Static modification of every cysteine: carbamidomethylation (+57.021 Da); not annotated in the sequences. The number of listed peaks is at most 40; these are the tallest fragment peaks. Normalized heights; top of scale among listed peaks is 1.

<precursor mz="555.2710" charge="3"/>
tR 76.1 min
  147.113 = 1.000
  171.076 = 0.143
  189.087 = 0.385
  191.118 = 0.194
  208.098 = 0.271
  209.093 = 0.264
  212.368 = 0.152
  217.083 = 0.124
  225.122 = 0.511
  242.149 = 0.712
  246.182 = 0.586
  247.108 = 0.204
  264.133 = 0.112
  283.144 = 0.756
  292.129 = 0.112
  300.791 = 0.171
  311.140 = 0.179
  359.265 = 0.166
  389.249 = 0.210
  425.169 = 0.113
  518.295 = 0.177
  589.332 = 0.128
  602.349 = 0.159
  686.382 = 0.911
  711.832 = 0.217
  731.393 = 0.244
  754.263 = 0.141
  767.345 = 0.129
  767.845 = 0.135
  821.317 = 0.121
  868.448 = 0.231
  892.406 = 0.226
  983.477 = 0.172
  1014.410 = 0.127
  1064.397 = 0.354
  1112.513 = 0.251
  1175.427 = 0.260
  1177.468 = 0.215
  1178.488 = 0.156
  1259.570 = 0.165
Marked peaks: 147.11 is y1 +K; 246.18 is y2 +V; 359.27 is y3 +I; 602.35 is y5 +NE; 731.39 is y6 +E; 868.45 is y7 +H; 983.48 is y8 +D; 1112.51 is y9 +E; 711.83 is y11^2 +YF; 242.15 is b2 +LQ; 767.35 is y12-NH3^2; 225.12 is b2-NH3; 264.13 is internal-QY-CO; 283.14 is internal-YF-CO; 292.13 is internal-QY; 311.14 is internal-YF; 767.85 is y12-NH3^2 iso1
Proposed sequence: LQYFEDHENEIVK
Confidence: 99%
Monoisotopic mass: 1662.7890 Da | Error: +1.3 ppm | Bond coverage: 9 of 12 | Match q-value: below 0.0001 | Protein match: IQ motif containing GTPase activating protein 2 (Iqgap2, A0A8I6AM38) | Position in protein: 744-756 | Precursor neutral mass: 1662.791 Da | Residues the ladder does not order: L1-Q2, Y3-F4, N9-E10

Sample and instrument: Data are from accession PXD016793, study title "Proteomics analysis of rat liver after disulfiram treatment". Organism of origin: Rattus norvegicus. Sample details: strain: Sprague-Dawley; material: liver; treatment: disulfiram; dose: 100 mg/kg body weight; medium: standard diet; time: 12 weeks. Protease: trypsin. The fragmentation method was HCD, and the measurements were made on Q Exactive.